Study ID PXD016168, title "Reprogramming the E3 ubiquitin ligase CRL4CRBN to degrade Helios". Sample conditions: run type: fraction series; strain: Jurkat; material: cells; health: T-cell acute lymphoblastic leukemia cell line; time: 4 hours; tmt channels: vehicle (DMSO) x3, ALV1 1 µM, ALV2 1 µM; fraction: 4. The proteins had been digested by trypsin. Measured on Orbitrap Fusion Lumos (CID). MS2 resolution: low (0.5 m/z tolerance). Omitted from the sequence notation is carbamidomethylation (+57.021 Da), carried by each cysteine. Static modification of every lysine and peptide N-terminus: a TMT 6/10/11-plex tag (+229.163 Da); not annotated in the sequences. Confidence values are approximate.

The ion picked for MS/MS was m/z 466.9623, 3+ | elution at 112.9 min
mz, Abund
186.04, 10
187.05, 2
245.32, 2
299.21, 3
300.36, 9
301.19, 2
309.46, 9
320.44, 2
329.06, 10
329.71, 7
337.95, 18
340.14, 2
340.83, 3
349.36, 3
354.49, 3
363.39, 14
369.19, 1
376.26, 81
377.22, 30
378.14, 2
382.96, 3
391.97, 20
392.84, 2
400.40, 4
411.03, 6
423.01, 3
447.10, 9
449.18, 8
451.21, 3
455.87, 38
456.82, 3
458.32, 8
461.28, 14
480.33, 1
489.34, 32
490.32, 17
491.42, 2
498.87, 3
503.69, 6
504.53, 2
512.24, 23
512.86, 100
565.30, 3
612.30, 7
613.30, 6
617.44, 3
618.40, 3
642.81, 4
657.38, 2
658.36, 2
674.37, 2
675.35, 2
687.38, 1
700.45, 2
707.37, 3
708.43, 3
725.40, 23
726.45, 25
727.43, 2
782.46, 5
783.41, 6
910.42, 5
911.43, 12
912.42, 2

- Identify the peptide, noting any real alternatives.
  LPDGIGQLK (near certain, 99%)

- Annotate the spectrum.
  309.46: y3++ | 337.95: y4++ | 363.39: b5++ | 376.26: y1 | 377.22: y1 isotope | 391.97: b6++ | 455.87: b7++ | 461.28: p-H2O+++ | 489.34: y2 | 512.24: b8++ | 612.30: b4 | 617.44: y3 | 674.37: y4 | 707.37: b5-H2O | 725.40: b5 | 782.46: b6 | 910.42: b7

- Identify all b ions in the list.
  b4, b5, b6, b7 and b8.